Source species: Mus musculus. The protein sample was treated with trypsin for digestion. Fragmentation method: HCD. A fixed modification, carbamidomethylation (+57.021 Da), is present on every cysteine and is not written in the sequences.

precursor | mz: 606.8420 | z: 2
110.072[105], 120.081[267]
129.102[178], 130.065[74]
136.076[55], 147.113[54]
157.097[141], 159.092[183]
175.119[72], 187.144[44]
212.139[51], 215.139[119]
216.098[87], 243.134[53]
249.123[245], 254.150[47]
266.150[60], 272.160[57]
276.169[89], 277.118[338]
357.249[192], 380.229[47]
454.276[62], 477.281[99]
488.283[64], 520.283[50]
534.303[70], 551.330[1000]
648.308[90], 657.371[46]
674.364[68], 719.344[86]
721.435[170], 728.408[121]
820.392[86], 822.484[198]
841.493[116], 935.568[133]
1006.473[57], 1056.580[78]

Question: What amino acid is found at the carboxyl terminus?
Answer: Lysine (K).

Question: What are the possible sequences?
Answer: (+43.01)-LSQLAYHPLK
Assignment confidence: 90%

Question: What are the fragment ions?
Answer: y3 (357.25) | a1 (129.10) | b1 (157.10) | y6 (728.41) | y7 (841.49) | immonium H (110.07) | y4-NH3 (477.28) | y9 (1056.58) | immonium Y (136.08) | y1 (147.11) | y9-NH3++ (520.28) | y5 (657.37)

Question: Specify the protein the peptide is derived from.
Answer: Protein Niban 2 (Niban2, Q8R1F1), residues 392 to 401.

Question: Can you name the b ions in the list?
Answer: b1.

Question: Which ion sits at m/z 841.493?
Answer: What appears at m/z 841.493 is y7, namely the last 7 residues (LAYHPLK), charge 1+.